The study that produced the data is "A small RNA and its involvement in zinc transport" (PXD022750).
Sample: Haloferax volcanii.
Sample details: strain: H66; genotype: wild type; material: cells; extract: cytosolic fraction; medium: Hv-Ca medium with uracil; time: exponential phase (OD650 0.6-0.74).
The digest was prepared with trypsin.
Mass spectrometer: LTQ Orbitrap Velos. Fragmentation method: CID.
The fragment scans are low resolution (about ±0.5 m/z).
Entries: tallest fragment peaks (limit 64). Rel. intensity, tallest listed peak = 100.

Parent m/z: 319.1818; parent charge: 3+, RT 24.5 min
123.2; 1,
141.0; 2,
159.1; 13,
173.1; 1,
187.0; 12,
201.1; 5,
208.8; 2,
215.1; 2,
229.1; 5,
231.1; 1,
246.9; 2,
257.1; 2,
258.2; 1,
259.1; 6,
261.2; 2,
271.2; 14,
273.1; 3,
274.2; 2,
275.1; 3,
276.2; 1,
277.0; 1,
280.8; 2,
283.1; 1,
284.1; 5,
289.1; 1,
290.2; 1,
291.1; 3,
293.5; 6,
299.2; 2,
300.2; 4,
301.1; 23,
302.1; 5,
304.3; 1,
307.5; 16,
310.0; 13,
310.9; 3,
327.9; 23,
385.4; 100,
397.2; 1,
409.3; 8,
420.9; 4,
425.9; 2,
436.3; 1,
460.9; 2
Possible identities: {"DADIPIRR": "99%"}
PTMs: none; Formula: C40H70N14O13; Precursor mass error: -1.2 ppm; Matched intensity: 55%; Backbone bonds with an ion: 4 of 7; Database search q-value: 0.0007; Observed mass: 954.524 Da
Annotation: 159.1 -> a2; 187.0 -> b2; 271.2 -> y4 2+; 284.1 -> b3-H2O; 327.9 -> y5 2+; 385.4 -> y6 2+; 420.9 -> y7 2+